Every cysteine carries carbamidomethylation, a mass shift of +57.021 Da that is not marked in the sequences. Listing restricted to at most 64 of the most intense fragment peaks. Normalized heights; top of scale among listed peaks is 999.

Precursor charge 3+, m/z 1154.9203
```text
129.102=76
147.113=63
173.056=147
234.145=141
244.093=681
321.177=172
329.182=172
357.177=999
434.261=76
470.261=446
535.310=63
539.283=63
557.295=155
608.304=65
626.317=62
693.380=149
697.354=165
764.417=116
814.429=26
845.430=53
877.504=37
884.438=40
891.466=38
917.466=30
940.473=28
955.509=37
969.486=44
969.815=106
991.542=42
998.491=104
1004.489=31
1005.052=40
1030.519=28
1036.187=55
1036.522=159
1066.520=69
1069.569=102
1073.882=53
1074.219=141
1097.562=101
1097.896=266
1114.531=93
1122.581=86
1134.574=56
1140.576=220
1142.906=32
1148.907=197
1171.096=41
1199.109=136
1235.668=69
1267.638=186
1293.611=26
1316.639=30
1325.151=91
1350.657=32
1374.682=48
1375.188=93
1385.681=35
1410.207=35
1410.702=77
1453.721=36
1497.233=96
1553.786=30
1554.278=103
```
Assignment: (+43.01)-EALLSSAVDHGSDEVKFRQDLMNIAGTTLSSK (99%)
PTMs: carbamylation on the N-terminus; Calculated monoisotopic mass: 3461.7097 Da; Bonds covered: 25 of 31; Neutral mass: 3461.739 Da
Marked peaks: 129.102: y1-18, 147.113: y1, 173.056: b1, 234.145: y2, 244.093: b2, 321.177: y3, 329.182: a3, 357.177: b3, 434.261: y4, 470.261: b4, 535.310: y5, 539.283: b5-18, 557.295: b5, 626.317: b6-18, 693.380: y7, 697.354: b7-18, 764.417: y8, 814.429: b8, 877.504: y9, 891.466: y16^2, 955.509: y17^2, 991.542: y10, 1005.052: y18^2, 1036.187: y29^3, 1036.522: y29^3 M+1, 1066.520: b10, 1069.569: y19^2, 1073.882: y30^3, 1074.219: y30^3 M+1, 1097.562: y31^3, 1097.896: y31^3 M+1, 1114.531: b20^2, 1122.581: y11, 1148.907: precursor-18^3, 1199.109: y22^2, 1235.668: y12, 1267.638: y23^2, 1293.611: b23^2, 1316.639: y24-17^2, 1325.151: y24^2, 1374.682: y25^2, 1375.188: y25^2 M+1, 1385.681: b25^2, 1410.207: y26^2, 1410.702: y26^2 M+1, 1453.721: y27^2, 1497.233: y28^2, 1553.786: y29^2, 1554.278: y29^2 M+1

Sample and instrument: The origin of the sample is Homo sapiens. Experimental condition: clinical group: histologically normal; time: fetal; material: ovary; extract: basic reversed-phase peptide fractionation; method: basic reversed-phase fractionation, LTQ Orbitrap Velos; fraction: 15. Proteolytic enzyme: trypsin. Fragmented by HCD.